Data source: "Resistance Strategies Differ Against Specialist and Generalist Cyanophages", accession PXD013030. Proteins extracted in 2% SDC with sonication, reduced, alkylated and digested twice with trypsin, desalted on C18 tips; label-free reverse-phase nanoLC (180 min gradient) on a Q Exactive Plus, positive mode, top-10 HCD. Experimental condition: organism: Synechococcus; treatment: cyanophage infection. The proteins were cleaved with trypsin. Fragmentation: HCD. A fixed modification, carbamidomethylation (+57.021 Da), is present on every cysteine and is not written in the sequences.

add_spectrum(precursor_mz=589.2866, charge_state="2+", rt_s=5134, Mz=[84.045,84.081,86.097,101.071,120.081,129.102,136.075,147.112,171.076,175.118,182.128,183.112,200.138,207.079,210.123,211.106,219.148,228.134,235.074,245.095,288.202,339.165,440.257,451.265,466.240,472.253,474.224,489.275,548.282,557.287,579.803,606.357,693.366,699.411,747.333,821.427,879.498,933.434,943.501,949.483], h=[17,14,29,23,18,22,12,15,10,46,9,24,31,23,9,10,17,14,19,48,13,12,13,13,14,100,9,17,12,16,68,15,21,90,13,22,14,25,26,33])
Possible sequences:
1) M(ox)SPM(ox)PISVQR (confidence 0.90)
Molecular formula: C48H84N14O16S2
Calculated monoisotopic mass: 1176.5631 Da
Precursor error: -3.8 ppm
Residues the ladder does not order: M1-S2, P3-M4, P5-I6, S7-Q9
Explained peaks:
175.118 y1
489.275 y4
699.411 y6
943.501 y8
472.253 y8++
235.074 b2
879.498 y8-CH4SO
440.257 y8-CH4SO++
171.076 b2-CH4SO
207.079 a2
557.287 precursor-CH4SO++
84.045 Imm-Q-NH3
86.097 Imm-L/I
101.071 Imm-Q